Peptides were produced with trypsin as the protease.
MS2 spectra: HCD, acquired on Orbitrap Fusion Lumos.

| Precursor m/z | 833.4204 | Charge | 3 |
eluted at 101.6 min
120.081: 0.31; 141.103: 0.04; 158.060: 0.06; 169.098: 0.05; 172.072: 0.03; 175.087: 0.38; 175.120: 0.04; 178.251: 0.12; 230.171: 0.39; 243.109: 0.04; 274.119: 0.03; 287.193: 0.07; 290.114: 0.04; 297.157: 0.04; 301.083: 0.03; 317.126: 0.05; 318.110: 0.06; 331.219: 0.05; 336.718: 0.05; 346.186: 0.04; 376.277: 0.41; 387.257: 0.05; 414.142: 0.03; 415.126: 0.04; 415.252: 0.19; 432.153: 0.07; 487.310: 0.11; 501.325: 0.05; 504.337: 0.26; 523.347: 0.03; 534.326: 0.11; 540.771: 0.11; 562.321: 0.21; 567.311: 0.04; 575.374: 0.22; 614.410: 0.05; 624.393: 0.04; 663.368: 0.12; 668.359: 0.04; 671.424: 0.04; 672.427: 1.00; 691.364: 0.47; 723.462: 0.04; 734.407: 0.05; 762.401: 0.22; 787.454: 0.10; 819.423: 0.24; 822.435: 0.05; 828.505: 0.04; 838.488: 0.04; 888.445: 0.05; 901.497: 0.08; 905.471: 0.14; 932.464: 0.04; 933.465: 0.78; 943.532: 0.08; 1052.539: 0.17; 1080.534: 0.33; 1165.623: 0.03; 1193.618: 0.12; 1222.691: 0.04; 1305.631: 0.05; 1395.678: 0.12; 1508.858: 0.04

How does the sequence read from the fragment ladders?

The precursor m/z of 833.4204 at charge 3+ translates to a neutral mass of 2497.239 Da.

From a start of water plus a proton (19.018), the y ions read from the C-terminal end:
y1 376.277: +357.259 = K(+229.16)
y2 504.337: +128.060 = Q
y3 575.374: +71.037 = A
y4 672.427: +97.053 = P
y5 787.454: +115.027 = D
y6 901.497: +114.043 = N
y 1305.631: +404.134 = an unresolved gap
Step from the last y ion to MH+: 1192.62 = an unresolved gap

Reading the b ions from the N-terminus, with a proton (1.007) as the start:
b1 287.193: +286.186 = G with the terminal +229.16
b2 415.252: +128.059 = Q
b3 562.321: +147.069 = F
b4 691.364: +129.043 = E
b5 762.401: +71.037 = A
b6 819.423: +57.022 = G
b7 933.465: +114.042 = N
b8 1080.534: +147.069 = F
b9 1193.618: +113.084 = L/I
b11 1395.678: +202.060 = a gap that may be A + M, or D + S (this step gives no order)

Given the precursor mass, the b ion at 1395.678 and the y ion at 901.497 break bonds that are 202.08 apart: a gap that may be A + M, or D + S, or T + T (this step gives no order)

Together the steps give (tmt)-GQFEAGNFL[202.060][202.08]NDPAQK(tmt), with each open stretch written as its mass. I and L are not distinguished.

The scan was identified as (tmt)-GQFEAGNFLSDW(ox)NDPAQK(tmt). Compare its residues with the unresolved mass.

- SD: calculated 202.059, observed 202.060
- W(ox): calculated 202.074, observed 202.08
Its calculated mass is 2497.228 Da, and the precursor gives 2497.239.

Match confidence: highly likely
What each peak is:
672.427,y4
933.465,b7
691.364,b4
376.277,y1
230.171,intact tag
1080.534,b8
120.081,imm. F
504.337,y2
819.423,b6
762.401,b5
575.374,y3
562.321,b3
415.252,b2
1052.539,a8
905.471,a7
663.368,a4
1193.618,b9
1395.678,b11
534.326,a3
487.310,y2-NH3
787.454,y5
901.497,y6
287.193,b1
432.153,internal-DW(ox)N
318.110,internal-DW(ox)
317.126,internal-W(ox)N
336.718,y4^2
734.407,a5
387.257,a2
1305.631,y9
169.098,internal-PA
290.114,internal-DW(ox)-CO
141.103,internal-PA-CO
243.109,internal-AGN
297.157,internal-PAQ
172.072,internal-GN
1165.623,a9